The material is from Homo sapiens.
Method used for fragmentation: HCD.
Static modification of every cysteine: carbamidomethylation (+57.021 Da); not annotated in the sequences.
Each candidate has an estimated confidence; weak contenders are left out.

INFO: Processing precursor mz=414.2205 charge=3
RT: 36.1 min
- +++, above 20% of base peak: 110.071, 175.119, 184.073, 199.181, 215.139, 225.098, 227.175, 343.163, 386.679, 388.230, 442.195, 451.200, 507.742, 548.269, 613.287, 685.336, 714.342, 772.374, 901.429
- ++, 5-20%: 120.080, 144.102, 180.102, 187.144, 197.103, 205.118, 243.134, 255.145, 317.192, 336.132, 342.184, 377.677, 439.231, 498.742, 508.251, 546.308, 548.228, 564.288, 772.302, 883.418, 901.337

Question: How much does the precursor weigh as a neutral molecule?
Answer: That works out to 1239.640 Da: (m/z − 1.00728) × 3.

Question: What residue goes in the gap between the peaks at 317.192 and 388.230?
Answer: Peak-to-peak difference 71.038; matches alanine (A), residue mass 71.037.

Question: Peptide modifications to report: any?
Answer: None to report.

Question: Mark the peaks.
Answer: y1 +R 175.119; y3 +AA 317.192; y4 +A 388.230; y6²⁺ +HC 343.163; y7²⁺ +S 386.679; y8²⁺ +E 451.200; y9²⁺ +L 507.742; y10²⁺ +L 564.288; b2 +LL 227.175; y7-H2O²⁺ 377.677; y8-H2O²⁺ 442.195; y9-H2O²⁺ 498.742; a2 199.181; int(SH-CO) 197.103; int(LE-CO) 215.139; int(SH) 225.098; int(LE) 243.134; immonium H 110.071

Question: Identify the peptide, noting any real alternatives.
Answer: LLLESHCAAAR - 99%

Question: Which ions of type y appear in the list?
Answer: y1, y3, y4, y6, y7, y8, y9 and y10.

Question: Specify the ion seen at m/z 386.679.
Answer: The ion observed at m/z 386.679 is y7²⁺. It represents the last 7 residues (SHCAAAR), charge 2+.

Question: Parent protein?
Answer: Myelin-associated glycoprotein (MAG, P20916), residues 415 to 425.

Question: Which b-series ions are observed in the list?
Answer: b2.